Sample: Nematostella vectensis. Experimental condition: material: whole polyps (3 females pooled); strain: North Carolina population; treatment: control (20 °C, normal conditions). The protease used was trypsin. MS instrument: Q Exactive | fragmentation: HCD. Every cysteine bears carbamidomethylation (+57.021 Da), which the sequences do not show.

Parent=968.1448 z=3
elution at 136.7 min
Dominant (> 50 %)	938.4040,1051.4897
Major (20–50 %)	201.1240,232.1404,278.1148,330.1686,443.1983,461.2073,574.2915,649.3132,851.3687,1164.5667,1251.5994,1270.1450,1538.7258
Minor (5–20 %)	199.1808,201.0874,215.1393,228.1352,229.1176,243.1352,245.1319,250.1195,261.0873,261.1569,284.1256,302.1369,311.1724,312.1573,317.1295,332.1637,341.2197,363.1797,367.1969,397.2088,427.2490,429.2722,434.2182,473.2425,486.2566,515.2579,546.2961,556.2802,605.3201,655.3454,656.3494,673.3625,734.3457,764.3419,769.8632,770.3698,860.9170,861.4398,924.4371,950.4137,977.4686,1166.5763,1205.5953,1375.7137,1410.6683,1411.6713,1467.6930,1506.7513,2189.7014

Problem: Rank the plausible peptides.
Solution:
#1 AETIAAEDILHDMGAISIISSDSQAMGR - 0.99

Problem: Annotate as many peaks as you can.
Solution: y9 = 938.4040 | y10 = 1051.4897 | y8 = 851.3687 | y12 = 1251.5994 | b15 = 1538.7258 | y2 = 232.1404 | internal-IS = 201.1240 | y6 = 649.3132 | b3-H2O = 284.1256 | b3 = 302.1369 | y7 = 764.3419 | b5 = 486.2566 | b2 = 201.0874 | internal-DI = 229.1176 | b15^2+ M+1 = 770.3698 | y3 = 363.1797 | b14^2+ = 734.3457 | b13 M+1 = 1411.6713 | b15^2+ = 769.8632 | y4 = 434.2182 | b17-H2O^2+ = 860.9170 | b14 = 1467.6930 | internal-TI = 215.1393 | b4-H2O = 397.2088 | b13 = 1410.6683

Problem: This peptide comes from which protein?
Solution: Urease (NEMVEDRAFT_v1g98292, A7RYZ6), residues 612 to 639.